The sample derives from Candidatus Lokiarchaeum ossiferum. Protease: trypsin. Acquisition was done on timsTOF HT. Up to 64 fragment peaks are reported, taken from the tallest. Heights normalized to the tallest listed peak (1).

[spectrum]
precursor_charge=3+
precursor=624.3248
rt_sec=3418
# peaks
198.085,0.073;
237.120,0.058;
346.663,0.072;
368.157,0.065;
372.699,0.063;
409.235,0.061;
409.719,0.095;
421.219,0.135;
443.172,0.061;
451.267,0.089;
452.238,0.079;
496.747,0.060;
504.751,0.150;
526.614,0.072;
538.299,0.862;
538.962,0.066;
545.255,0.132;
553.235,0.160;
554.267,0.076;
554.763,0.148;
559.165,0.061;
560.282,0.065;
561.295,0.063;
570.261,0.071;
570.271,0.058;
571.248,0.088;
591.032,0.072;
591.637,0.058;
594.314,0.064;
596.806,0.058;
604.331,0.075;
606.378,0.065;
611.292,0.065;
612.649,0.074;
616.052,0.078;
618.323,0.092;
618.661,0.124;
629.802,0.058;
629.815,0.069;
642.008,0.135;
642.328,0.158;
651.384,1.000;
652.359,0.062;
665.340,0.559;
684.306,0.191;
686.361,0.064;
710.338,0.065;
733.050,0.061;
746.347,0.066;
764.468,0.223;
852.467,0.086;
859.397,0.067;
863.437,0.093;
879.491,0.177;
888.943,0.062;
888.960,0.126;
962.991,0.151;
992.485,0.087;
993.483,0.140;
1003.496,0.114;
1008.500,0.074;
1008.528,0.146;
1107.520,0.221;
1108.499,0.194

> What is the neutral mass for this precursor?
From (m/z − 1.00728) × 3 we get 1869.953 Da.

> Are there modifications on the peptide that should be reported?
No, none.

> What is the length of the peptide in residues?
It contains 15 residues.

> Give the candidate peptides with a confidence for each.
TYRPFPTEDILSYIR
Certainty: very strong, 99%

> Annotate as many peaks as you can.
651.384 = y5, 538.299 = y4, 665.340 = b5, 764.468 = y6, 1107.520 = b9, 879.491 = y7, 1008.528 = y8, 421.219 = b3, 545.255 = b9-H2O++, 618.661 = p-NH3+++, 863.437 = b7, 618.323 = p-H2O+++, 451.267 = y3, 992.485 = b8, 554.267 = b9++, 372.699 = b6-H2O++, 496.747 = b8++, 237.120 = a2

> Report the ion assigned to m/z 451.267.
m/z 451.267 represents y3, namely the last 3 residues (YIR), charge 1+.

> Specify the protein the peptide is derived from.
Ketoisovalerate oxidoreductase subunit VorA (NEF87_002421, A0ABY6HRK0), residues 308 to 322.